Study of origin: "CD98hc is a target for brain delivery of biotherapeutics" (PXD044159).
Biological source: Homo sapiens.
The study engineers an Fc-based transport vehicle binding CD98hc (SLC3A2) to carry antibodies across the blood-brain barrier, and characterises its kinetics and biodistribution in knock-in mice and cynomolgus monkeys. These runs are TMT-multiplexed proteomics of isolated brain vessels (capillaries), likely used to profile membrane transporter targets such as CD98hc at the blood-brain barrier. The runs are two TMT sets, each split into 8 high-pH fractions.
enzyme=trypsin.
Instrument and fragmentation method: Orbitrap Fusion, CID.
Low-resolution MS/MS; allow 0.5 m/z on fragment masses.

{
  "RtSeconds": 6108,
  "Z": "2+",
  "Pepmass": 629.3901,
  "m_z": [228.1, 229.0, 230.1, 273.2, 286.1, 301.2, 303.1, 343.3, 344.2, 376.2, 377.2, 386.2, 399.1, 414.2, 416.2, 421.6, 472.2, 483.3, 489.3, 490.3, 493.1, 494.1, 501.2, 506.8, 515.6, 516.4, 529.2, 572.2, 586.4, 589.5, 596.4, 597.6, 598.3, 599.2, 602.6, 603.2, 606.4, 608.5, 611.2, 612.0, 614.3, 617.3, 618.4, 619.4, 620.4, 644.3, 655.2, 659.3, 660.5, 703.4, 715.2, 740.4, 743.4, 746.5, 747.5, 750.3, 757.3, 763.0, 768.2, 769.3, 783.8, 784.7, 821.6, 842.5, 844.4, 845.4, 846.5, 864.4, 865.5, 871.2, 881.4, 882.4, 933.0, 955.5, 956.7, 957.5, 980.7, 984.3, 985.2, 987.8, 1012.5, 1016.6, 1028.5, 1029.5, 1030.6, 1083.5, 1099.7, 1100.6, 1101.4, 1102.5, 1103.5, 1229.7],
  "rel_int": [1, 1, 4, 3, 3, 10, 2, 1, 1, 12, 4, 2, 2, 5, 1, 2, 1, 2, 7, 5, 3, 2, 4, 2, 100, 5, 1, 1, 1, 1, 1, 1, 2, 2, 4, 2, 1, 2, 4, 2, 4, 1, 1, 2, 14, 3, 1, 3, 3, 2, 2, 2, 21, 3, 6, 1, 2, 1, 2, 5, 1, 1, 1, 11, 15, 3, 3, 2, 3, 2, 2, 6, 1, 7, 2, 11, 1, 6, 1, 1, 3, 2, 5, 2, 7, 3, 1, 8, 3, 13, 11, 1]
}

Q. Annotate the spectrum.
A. 644.3 [y6]; 844.4 [y8 +SI]; 957.5 [y9 +I]; 301.2 [b1 +(tmt)-A]; 414.2 [b2 +I]; 501.2 [b3 +S]; 614.3 [b4 +I]; 743.4 [b5 +E]; 842.5 [b6 +V]; 955.5 [b7 +L]; 1012.5 [b8 +G]; 1083.5 [b9 +A]; 286.1 [y3-NH3]; 399.1 [y4-NH3]; 273.2 [a1]; 386.2 [a2]; 620.4 [parent-H2O++]; 845.4 [y8 iso1]; 956.7 [b7 iso1]

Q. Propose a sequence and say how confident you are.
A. (tmt)-AISIEVLGAR
Confidence in the match: confident